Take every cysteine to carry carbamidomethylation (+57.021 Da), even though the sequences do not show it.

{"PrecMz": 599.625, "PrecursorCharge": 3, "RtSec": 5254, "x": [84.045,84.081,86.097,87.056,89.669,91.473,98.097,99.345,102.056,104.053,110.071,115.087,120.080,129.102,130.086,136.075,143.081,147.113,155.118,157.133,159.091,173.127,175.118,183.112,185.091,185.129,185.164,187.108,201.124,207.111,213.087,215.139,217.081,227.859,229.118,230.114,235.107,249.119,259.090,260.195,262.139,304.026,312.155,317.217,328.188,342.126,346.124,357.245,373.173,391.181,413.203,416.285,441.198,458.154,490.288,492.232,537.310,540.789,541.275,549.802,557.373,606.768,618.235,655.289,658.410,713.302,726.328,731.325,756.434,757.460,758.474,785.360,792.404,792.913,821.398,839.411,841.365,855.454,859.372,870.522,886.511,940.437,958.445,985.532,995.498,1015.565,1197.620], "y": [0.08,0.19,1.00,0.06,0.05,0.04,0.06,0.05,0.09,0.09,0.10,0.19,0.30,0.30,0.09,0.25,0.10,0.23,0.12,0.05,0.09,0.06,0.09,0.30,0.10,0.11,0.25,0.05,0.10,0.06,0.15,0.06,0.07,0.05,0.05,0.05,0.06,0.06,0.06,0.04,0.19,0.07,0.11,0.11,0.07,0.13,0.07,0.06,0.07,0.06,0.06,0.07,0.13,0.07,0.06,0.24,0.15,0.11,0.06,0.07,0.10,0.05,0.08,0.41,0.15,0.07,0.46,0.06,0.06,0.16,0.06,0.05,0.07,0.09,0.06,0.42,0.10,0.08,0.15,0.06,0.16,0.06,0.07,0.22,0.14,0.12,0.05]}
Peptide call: AASESGDLAGVLAYTEDK
Certainty: near certain
Formula: C76H121N19O31
Bonds covered: 13 of 17
Protein match: Glyceraldehyde-3-phosphate dehydrogenase (gap, A0A9E4N6D2)
Location: 263-280
Order not shown by the fragments: E4-D7
Annotation: 147.11 y1 | 262.14 y2 | 391.18 y3 | 492.23 y4 | 655.29 y5 | 726.33 y6 | 839.41 y7 | 995.50 y9 | 143.08 b2 | 230.11 b3 | 618.24 b7 | 731.33 b8 | 859.37 b10 | 958.45 b11 | 129.10 y1-H2O | 130.09 y1-NH3 | 373.17 y3-H2O | 821.40 y7-H2O | 713.30 b8-H2O | 841.37 b10-H2O | 940.44 b11-H2O | 115.09 a2 | 157.13 int. LA-CO | 185.13 int. LA | 201.12 int. DL-CO | 207.11 int. AY-CO | 217.08 int. SE | 229.12 int. DL | 235.11 int. AY | 346.12 int. TED | 84.05 immonium E-H2O | 84.08 immonium K-NH3 | 86.10 immonium L/I | 102.06 immonium E | 136.08 immonium Y

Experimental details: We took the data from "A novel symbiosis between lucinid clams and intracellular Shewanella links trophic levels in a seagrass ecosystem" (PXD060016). Sample details: organism: Loripes orbiculatus with symbionts (Candidatus Thiodiazotropha taylori, Shewanella sp.); material: gill tissue; setting: intertidal seagrass sediment. The proteins underwent trypsin digestion. Setup: Q Exactive HF, HCD.